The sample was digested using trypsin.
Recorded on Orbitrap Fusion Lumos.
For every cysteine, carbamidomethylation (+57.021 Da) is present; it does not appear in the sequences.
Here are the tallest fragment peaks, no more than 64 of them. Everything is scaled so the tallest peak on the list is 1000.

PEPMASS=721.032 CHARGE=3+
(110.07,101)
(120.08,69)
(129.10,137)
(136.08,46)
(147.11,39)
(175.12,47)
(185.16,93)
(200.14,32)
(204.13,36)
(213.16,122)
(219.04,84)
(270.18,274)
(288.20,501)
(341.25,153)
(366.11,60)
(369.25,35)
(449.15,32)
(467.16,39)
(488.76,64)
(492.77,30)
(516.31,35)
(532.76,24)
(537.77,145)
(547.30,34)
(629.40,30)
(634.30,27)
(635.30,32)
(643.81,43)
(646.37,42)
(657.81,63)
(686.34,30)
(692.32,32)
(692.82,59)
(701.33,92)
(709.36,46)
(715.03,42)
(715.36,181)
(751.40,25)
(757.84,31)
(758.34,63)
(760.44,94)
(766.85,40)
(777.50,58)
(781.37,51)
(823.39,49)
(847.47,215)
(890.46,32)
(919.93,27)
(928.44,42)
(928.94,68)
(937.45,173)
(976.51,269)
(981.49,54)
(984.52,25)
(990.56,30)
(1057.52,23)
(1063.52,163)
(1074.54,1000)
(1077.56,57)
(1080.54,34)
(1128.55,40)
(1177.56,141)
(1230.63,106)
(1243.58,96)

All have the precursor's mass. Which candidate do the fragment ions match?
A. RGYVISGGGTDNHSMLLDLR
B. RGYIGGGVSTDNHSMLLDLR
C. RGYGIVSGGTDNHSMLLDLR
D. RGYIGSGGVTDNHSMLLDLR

Selected: C, RGYGIVSGGTDNHSMLLDLR. b and y ions with a match: 16 for A, 16 for B, 18 for C and 16 for D.

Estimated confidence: near certain
What each peak is:
m/z 175.12: y1
m/z 288.20: y2
m/z 516.31: y4
m/z 629.40: y5
m/z 760.44: y6
m/z 847.47: y7
m/z 984.52: y8
m/z 492.77: y8++
m/z 686.34: y12++
m/z 547.30: b5
m/z 646.37: b6
m/z 1063.52: b11
m/z 1177.56: b12
m/z 657.81: b13++
m/z 701.33: b14++
m/z 766.85: b15++
m/z 823.39: b16++
m/z 937.45: b18++
m/z 692.32: b14-H2O++
m/z 692.82: b14-NH3++
m/z 757.84: b15-H2O++
m/z 928.44: b18-H2O++
m/z 928.94: b18-NH3++
m/z 715.03: prec-H2O+++
m/z 715.36: prec-NH3+++
m/z 185.16: int. IV-CO
m/z 213.16: int. IV
m/z 270.18: int. GIV
m/z 110.07: imm H
m/z 136.08: imm Y
Looks chimeric with: AKDFSLFTDVDGK [z=2] - y1 147.11, b2 200.14, y2 204.13, y6 634.30, y7 781.37, y9 981.49, y10 1128.55, y11 1243.58